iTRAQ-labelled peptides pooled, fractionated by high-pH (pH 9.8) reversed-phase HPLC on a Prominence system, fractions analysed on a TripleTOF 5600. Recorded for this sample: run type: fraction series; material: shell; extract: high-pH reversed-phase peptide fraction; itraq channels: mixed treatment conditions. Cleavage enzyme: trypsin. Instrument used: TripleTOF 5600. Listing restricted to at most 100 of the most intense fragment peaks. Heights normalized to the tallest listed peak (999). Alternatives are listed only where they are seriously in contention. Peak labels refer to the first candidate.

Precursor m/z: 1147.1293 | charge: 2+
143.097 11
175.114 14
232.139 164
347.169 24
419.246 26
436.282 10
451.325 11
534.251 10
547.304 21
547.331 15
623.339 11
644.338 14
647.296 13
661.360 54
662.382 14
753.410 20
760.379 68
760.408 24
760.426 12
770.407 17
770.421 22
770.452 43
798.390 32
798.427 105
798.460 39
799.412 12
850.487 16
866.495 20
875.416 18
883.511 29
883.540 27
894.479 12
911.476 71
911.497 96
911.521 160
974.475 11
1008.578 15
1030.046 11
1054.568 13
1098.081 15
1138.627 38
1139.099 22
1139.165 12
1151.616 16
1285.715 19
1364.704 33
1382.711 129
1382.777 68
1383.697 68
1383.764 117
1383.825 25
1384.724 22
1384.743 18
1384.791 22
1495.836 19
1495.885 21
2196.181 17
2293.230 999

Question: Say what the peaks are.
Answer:
- 232.139: y2 +GR
- 347.169: y3 +N(+0.98)
- 647.296: y5 +NW
- 760.379: y6 +L
- 875.416: y7 +D
- 974.475: y8 +V
- 1382.711: y12
- 547.304: b2 +(+304.21)-NQ
- 661.360: b3 +N
- 798.427: b4 +H
- 911.497: b5 +L
- 1008.578: b6 +P
- 1364.704: y12-H2O
- 644.338: b3-NH3
- 894.479: b5-NH3
- 770.421: a4
- 883.511: a5
- 623.339: int PPTLVD

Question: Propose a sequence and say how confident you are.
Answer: (+304.21)-NQNHLPPTLVDLNWN(+0.98)GR, 99%

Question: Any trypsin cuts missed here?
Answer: None.

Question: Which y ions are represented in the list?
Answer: y2, y3, y5, y6, y7, y8 and y12.

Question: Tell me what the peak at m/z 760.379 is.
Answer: m/z 760.379 = y6; the last 6 residues (LNWNGR), charge 1+.

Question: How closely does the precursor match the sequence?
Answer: The m/z should be 1147.1032 in theory, so the error is +22.8 ppm.